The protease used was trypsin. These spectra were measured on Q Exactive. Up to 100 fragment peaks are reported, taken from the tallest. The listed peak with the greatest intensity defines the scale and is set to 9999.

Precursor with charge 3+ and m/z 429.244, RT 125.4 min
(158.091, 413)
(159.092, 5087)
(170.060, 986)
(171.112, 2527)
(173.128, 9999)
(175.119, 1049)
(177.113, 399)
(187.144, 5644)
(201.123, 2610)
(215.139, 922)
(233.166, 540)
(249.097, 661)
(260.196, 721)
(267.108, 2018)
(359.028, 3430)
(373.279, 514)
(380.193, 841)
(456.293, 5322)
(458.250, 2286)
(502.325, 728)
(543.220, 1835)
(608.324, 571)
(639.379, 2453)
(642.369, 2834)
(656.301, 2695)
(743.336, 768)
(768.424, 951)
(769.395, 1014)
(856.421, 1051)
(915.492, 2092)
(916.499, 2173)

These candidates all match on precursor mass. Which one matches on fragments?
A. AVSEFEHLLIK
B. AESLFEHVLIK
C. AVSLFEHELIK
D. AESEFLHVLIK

It's C: AVSLFEHELIK. Ion types: b and y; matched: 4 for A, 3 for B, 9 for C and 3 for D.

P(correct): 99%
Ions assigned:
187.144,y3^2
171.112,b2
639.379,y5
458.250,y7^2
916.499,y7 13C
915.492,y7
543.220,int FEHE
768.424,y6
380.193,int HEL
502.325,y4
260.196,y2
373.279,y3